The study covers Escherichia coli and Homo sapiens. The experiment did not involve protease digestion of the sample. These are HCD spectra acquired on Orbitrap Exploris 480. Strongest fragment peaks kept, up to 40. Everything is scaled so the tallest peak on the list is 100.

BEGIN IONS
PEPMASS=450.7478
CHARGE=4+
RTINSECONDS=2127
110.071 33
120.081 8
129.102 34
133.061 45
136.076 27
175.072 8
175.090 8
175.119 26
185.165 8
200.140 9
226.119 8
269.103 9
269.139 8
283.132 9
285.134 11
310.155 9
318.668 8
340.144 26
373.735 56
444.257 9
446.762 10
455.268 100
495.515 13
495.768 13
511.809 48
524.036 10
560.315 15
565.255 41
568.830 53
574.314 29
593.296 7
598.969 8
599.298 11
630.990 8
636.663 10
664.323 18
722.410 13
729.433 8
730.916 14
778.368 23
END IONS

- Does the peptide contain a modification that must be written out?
  None.

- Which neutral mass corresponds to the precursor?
  The m/z less the proton mass (1.00728), all multiplied by 4, is 1798.962 Da.

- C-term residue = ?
  Residue: arginine (R).

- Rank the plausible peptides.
    AMHPQVNIYSVTRKR (very high)

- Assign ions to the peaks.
  m/z 175.119: y1
m/z 373.735: y6^2+
m/z 455.268: y7^2+
m/z 511.809: y8^2+
m/z 568.830: y9^2+
m/z 730.916: y12^2+
m/z 340.144: b3
m/z 565.255: b5
m/z 283.132: b5^2+
m/z 664.323: b6
m/z 778.368: b7
m/z 729.433: y6-NH3
m/z 560.315: y9-NH3^2+
m/z 722.410: y12-NH3^2+
m/z 175.090: a2
m/z 226.119: int(PQ)
m/z 444.257: int(SVTR)
m/z 110.071: Imm-H
m/z 136.076: Imm-Y

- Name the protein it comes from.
  Fascin (FSCN1, Q16658, Homo sapiens), residues 137 to 151.

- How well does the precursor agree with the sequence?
  By calculation the m/z is 450.7479, which means an error of -0.2 ppm.

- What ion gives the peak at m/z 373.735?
  m/z 373.735 = y6^2+; the last 6 residues (SVTRKR), charge 2+.